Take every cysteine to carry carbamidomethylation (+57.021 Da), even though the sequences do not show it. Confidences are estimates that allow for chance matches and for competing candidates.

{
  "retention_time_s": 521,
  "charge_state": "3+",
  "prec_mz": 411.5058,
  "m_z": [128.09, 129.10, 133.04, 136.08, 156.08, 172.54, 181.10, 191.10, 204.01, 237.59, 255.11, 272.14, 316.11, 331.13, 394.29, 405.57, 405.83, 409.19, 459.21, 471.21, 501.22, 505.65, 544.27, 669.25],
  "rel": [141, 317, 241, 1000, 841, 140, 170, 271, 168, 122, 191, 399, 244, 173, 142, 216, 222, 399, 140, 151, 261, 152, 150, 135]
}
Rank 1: DRHYCGKCH (confident)
PTMs: only the fixed ones
Precursor mass error: -1.6 ppm
Explained intensity: 64%
Bond coverage: 6 of 8
Measured neutral mass: 1231.496 Da
Specificity: one end was not made by the enzyme
Assigned peaks: {"immonium C(cam)": 133.04, "immonium Y": 136.08, "y_1": 156.08, "b_2-NH3": 255.11, "b_2": 272.14, "y_2": 316.11, "y_5++": 331.13, "precursor-NH3+++": 405.83, "b_3": 409.19, "b_7++": 459.21, "y_4": 501.22}

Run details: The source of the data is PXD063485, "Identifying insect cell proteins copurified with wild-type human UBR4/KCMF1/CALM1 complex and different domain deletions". The origin of the sample is Trichoplusia ni. Peptides were produced with Asp-N as the protease. Acquisition: HCD on Orbitrap Exploris 480.